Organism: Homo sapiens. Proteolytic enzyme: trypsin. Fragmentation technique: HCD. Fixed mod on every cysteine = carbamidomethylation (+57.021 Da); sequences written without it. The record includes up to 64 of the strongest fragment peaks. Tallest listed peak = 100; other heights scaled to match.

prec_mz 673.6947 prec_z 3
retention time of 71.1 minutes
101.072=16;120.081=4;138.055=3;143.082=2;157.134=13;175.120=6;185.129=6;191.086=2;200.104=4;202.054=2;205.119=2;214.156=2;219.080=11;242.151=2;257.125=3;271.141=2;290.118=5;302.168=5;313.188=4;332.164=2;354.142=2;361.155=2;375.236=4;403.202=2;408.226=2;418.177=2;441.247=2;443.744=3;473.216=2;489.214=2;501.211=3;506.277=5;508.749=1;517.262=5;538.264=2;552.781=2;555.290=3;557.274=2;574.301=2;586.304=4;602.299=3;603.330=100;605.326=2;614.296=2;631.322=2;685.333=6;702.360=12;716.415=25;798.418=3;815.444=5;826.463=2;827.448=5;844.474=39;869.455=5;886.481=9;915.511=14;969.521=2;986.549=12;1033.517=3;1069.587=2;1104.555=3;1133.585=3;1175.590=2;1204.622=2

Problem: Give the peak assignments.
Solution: y1+ at 175.120, y3+ at 375.236, y4+ at 506.277, y5+ at 603.330, y5++ at 302.168, y6+ at 716.415, y7+ at 844.474, y8+ at 915.511, y9+ at 986.549, y10+ at 1133.585, y11+ at 1204.622, b2+ at 185.129, b3+ at 313.188, b4+ at 441.247, b5+ at 555.290, b6+ at 702.360, b7+ at 815.444, b8+ at 886.481, b9+ at 1033.517, b10+ at 1104.555, b11+ at 1175.590, y5-NH3+ at 586.304, y7-H2O+ at 826.463, y7-NH3+ at 827.448, y9-NH3+ at 969.521, y10-CH4SO+ at 1069.587, b5-NH3+ at 538.264, b6-NH3+ at 685.333, b7-NH3+ at 798.418, b8-NH3+ at 869.455, a2+ at 157.134, internal-AA at 143.082, internal-AM(ox)-CO at 191.086, internal-AQ at 200.104, internal-LQ-CO at 214.156, internal-AM(ox) at 219.080, internal-LQ at 242.151, internal-QQ at 257.125, internal-AAQ at 271.141, internal-AM(ox)A at 290.118, internal-LAM(ox) at 332.164, internal-AM(ox)AA at 361.155, internal-LAM(ox)A at 403.202, internal-M(ox)AAQ at 418.177, Q immonium at 101.072, F immonium at 120.081

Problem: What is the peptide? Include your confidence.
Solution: ALQQNFLAM(ox)AAQLPMSIR (99%)

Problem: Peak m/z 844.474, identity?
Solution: m/z 844.474 = y7+; the last 7 residues (QLPMSIR), charge 1+.

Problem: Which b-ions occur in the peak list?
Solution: b2, b3, b4, b5, b6, b7, b8, b9, b10 and b11.